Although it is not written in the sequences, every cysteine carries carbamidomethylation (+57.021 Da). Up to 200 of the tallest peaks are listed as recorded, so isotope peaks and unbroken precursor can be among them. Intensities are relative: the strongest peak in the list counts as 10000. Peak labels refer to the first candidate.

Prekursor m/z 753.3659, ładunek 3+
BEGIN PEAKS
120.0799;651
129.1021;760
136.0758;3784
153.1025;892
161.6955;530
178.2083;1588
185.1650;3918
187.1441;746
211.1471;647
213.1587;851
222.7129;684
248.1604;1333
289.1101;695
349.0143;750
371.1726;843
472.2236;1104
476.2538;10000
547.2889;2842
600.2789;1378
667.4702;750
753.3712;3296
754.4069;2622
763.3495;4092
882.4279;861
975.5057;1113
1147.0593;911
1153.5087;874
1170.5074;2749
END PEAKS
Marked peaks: y2 +TK = 248.1604, y4 +PM = 476.2538, y5 +A = 547.2889, y11 = 1170.5074, b2 +VL = 213.1587, b8 = 975.5057, y1-H2O = 129.1021, a2 = 185.1650, internal PLC = 371.1726, internal PLCT = 472.2236, internal PLCTQ = 600.2789, imm(Y) = 136.0758
Rank 1: VLPLCTQYIDSSGNYAPMTK (prob. 0.90)
Modified residues: only the fixed ones | Chemical formula: C99H156N24O32S2 | Matched intensity: 60% | Bonds covered: 6 of 19 | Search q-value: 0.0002 | Measured neutral mass: 2257.076 Da | Order taken from the database: V1-L2, P3-Y8, D10-Y15, P17-M18, T19-K20

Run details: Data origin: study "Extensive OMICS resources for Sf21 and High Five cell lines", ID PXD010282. The study covers Spodoptera frugiperda and Trichoplusia ni. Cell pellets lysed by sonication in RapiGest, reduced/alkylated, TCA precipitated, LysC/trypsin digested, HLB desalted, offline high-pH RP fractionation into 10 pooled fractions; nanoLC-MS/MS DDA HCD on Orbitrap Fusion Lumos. Experimental condition: strain: High Five; material: cells; extract: tryptic peptides, high pH reversed-phase prefractionated; method: MaxQuant Andromeda peak list, HCD FTMS. Cleaved with trypsin. Charge deconvolution was applied to those fragments whose charge was readable.